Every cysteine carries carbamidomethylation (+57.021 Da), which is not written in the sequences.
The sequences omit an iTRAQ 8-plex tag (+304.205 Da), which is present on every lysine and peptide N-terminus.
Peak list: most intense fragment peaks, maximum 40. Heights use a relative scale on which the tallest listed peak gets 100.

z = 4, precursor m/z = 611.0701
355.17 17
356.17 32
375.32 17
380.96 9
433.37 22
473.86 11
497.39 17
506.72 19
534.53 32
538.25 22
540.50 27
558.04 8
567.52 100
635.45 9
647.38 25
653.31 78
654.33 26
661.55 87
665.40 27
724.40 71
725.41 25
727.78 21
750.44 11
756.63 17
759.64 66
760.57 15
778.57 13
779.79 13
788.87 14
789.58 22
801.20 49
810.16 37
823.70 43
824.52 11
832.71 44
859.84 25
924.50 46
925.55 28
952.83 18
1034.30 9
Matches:
1. TDGSISGDRQPVTVADYISR [almost certain]
Theoretical neutral mass: 2440.2501 Da
Mass error: +0.5 ppm
Explained intensity: 59%
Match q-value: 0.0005
Neutral mass: 2440.251 Da
Residues whose order the peaks leave open: T1-S4, G7-Q10, P11-V12, I18-R20
Assigned peaks: 661.55 = b10²⁺; 653.31 = y5; 724.40 = y6; 759.64 = b12²⁺; 924.50 = y8; 832.71 = y15²⁺; 810.16 = b13²⁺; 925.55 = y8 M+1; 665.40 = b4; 654.33 = y5 M+1; 859.84 = b14²⁺; 725.41 = y6 M+1; 647.38 = b4-H2O; 538.25 = y4; 433.37 = b6²⁺; 375.32 = y3; 788.87 = y14²⁺; 778.57 = b5; 750.44 = a5 or b12-H2O²⁺; 1034.30 = b17²⁺

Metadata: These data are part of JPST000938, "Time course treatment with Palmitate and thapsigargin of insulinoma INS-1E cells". Taxon: Rattus rattus. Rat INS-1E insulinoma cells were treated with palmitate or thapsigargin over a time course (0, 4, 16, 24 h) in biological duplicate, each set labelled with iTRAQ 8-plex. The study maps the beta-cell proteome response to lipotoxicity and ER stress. Conditions of this sample: material: INS-1E insulinoma cells; strain: INS-1E. Proteins were proteolysed with trypsin. Fragment spectra were generated by CID and measured on LTQ Orbitrap Velos. Fragments were measured at unit resolution, so match them within 0.5 m/z.